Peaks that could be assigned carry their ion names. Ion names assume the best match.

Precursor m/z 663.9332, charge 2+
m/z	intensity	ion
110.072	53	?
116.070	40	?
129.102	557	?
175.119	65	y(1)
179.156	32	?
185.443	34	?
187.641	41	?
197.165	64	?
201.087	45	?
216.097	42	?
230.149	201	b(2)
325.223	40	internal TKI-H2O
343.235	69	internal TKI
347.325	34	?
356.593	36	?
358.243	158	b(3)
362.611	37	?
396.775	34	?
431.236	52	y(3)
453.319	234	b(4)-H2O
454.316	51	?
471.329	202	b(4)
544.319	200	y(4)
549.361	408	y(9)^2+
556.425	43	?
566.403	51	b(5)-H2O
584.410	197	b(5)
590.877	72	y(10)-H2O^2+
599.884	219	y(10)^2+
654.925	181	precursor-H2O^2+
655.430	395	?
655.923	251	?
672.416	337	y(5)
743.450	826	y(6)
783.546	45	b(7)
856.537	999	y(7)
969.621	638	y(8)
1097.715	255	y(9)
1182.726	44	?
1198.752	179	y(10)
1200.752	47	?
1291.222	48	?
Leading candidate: KTKIIAKIQQR
How sure: 0.99
Could also be: nothing close
Mods: none
Chemical formula: C59H111N19O15
Mass error: +0.9 ppm
Intensity explained: 74%
Protein match: Cilia- and flagella-associated protein 298 (CFAP298, P57076)
Neutral mass: 1325.852 Da

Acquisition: Organism(s): Homo sapiens. Experimental condition: strain: HCC1143; material: cells; extract: HLA class I bound peptides (immunoprecipitation); method: Q Exactive. Acquired with HCD fragmentation.